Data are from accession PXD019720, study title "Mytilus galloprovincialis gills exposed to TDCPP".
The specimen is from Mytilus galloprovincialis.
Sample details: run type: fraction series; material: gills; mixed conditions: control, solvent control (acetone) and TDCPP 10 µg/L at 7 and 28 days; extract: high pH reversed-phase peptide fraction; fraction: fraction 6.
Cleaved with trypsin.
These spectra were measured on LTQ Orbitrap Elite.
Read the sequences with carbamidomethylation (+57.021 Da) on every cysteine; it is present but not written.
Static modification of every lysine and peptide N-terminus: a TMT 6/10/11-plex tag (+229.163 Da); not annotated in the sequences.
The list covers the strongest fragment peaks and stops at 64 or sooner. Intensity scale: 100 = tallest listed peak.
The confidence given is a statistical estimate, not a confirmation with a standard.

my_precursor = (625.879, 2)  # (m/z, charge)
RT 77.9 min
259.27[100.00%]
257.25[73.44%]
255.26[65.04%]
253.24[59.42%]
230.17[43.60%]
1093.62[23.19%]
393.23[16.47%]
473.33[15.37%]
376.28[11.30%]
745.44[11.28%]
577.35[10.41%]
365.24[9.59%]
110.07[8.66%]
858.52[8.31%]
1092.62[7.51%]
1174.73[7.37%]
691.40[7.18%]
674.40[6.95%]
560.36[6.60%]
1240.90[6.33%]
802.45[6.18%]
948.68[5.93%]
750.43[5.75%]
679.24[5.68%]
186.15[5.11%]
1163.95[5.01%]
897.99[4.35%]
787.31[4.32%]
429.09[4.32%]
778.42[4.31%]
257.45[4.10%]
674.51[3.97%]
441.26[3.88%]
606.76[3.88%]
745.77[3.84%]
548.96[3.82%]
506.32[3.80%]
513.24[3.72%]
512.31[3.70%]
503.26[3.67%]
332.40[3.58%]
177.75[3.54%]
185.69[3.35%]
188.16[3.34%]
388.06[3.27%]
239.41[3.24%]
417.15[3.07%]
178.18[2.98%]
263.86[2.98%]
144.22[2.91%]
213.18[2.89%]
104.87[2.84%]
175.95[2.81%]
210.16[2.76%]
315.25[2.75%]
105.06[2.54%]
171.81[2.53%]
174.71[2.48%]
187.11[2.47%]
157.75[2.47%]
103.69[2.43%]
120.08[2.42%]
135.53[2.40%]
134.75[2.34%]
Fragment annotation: 230.17 cleaved tag, 365.24 a1, 376.28 y1, 393.23 b1, 473.33 y2, 506.32 b2, 560.36 y3, 577.35 b3, 674.40 y4, 691.40 b4, 745.44 y5, 750.43 a5, 778.42 b5, 858.52 y6
Proposed peptides:
1) YLANSPK (0.99)
Theoretical neutral mass: 1249.7436 Da
Explained intensity: 25%
Bonds covered: 6 of 6
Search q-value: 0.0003
Protein: Very long-chain fatty acid transport protein (MGAL_10B058698, A0A8B6FFJ1)
Measured neutral mass: 1249.743 Da